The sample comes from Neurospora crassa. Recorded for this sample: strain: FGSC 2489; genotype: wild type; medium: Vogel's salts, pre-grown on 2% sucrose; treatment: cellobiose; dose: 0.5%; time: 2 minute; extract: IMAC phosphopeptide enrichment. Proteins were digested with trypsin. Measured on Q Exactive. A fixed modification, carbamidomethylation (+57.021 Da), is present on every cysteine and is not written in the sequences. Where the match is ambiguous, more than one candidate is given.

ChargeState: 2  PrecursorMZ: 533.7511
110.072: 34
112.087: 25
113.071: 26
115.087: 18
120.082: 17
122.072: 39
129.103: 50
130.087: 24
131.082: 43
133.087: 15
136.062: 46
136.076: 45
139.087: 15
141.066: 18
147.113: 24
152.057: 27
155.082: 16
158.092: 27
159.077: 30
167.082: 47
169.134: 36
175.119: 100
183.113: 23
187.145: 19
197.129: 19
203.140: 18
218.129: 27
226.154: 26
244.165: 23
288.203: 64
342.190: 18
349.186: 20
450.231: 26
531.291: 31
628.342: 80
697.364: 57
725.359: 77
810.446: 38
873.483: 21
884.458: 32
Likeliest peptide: GTIS(+79.97)PNELR
Est. probability: 99%
Calculated mass: 1065.4856 Da; Precursor mass error: +1.9 ppm; Matched intensity: 41%; Bonds covered: 5 of 8; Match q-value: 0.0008; From protein: DUF1531-domain-containing protein (NCU03630, Q1K7Q4); Protein's organism: Neurospora crassa; Measured neutral mass: 1065.488 Da; Stretches of unproven order: G1-T2, I3-S4, N6-E7
Fragment assignments: 175.12: y1, 288.20: y2, 531.29: y4, 628.34: y5, 159.08: b2, 158.09: y1-NH3, 697.36: y6-H3PO4, 349.19: y6-H3PO4^2, 810.45: y7-H3PO4, 141.07: b2-H2O, 131.08: a2, 244.17: a3, 112.09: Imm-R-NH3